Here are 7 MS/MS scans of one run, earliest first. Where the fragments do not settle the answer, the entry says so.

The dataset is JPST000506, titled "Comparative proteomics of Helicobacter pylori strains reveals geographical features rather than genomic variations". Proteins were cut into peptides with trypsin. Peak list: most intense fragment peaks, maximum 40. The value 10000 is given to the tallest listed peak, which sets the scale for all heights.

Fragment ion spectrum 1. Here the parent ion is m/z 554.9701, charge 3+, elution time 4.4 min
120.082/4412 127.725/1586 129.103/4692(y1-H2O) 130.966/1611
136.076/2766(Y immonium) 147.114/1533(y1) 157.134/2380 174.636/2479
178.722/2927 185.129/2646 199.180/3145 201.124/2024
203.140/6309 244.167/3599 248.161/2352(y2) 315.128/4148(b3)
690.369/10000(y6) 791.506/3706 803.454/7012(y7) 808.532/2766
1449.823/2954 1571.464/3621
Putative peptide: NEAYIGVLIDDLVTK
Probability: 0.90
Explained intensity: 41%; Neutral mass: 1661.888 Da; Residues whose order the peaks leave open: N1-A3, Y4-L8, D10-V13

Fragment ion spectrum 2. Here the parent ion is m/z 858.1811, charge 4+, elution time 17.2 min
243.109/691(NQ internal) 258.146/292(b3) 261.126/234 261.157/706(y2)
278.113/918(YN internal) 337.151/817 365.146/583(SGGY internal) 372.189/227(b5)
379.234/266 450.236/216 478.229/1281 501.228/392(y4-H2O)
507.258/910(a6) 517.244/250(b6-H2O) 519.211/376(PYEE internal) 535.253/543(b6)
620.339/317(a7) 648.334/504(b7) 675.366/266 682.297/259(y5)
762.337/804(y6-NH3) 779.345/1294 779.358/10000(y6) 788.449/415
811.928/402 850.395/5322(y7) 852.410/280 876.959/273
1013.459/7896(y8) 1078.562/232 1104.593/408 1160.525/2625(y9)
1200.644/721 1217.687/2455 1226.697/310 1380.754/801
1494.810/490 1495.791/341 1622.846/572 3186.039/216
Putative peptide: GISGGYLPLSVLLTHNEIYNQFYAPYEENK
Probability: 0.90
Explained intensity: 73%; Neutral mass: 3428.695 Da; Residues whose order the peaks leave open: G1-S3, P8-Q21, Y26-E28, N29-K30

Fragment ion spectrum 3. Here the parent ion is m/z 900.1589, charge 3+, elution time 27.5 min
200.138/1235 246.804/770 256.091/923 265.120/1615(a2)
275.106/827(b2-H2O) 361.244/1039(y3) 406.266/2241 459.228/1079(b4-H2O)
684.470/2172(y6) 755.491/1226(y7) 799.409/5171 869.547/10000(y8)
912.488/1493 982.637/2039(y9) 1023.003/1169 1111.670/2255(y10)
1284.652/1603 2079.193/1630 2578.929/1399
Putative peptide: EYLALAQGIIEEEQEINAPILTIK
Probability: 0.90
Explained intensity: 56%; Neutral mass: 2697.455 Da; Residues whose order the peaks leave open: E1-Q14, P19-L21, T22-K24

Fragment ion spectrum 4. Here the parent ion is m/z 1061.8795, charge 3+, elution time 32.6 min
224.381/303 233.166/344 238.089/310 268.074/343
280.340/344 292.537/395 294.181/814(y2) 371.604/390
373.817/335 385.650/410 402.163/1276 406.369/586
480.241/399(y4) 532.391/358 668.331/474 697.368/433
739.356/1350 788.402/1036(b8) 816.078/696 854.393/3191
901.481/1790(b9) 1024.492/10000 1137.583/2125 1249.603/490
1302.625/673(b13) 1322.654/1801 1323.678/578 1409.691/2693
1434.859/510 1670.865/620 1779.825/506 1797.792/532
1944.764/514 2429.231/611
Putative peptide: AIGPYSQAIATNDLVFVSGQLGIDATTGEFK
Probability: 0.60
Neutral mass: 3182.617 Da

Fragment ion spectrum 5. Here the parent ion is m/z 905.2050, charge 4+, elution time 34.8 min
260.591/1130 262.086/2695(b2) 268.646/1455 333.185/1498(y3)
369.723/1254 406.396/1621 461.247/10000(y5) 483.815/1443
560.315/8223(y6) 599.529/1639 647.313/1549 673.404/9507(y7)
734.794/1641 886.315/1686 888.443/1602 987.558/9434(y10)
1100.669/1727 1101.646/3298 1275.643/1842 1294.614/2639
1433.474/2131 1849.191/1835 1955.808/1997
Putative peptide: NM[Oxidation]PQNSHAIGNIIGGFM[Oxidation]QANYNILSNLIVGAGTR
Probability: 0.60
Neutral mass: 3616.791 Da

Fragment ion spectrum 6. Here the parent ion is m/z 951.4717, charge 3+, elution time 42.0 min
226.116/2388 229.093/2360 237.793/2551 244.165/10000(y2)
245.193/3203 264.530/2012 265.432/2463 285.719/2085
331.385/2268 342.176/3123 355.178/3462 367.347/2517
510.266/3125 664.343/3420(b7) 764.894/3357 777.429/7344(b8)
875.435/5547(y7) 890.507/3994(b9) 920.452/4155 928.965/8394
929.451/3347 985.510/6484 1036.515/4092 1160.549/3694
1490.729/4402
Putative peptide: GGHIDLAILGGMEVSQNGDLANWM[Oxidation]IPK
Probability: 0.55
Neutral mass: 2851.393 Da

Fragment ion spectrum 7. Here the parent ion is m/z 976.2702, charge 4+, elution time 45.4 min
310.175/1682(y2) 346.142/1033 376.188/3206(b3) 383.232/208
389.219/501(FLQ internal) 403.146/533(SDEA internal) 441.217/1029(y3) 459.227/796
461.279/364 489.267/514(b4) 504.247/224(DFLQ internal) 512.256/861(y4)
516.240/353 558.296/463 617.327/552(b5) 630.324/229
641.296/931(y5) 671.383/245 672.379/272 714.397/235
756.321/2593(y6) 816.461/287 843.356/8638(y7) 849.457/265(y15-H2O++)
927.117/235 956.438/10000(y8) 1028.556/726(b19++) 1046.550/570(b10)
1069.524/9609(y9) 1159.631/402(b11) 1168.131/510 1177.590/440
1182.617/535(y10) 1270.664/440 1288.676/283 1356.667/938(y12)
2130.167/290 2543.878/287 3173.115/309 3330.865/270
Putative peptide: LDFLQSATGLILALFMIAHMFLVSSILISDEAMYK
Probability: 0.90
Explained intensity: 85%; Neutral mass: 3901.052 Da; Residues whose order the peaks leave open: L1-F3, S6-L10, L12-H19, M20-V23, Y34-K35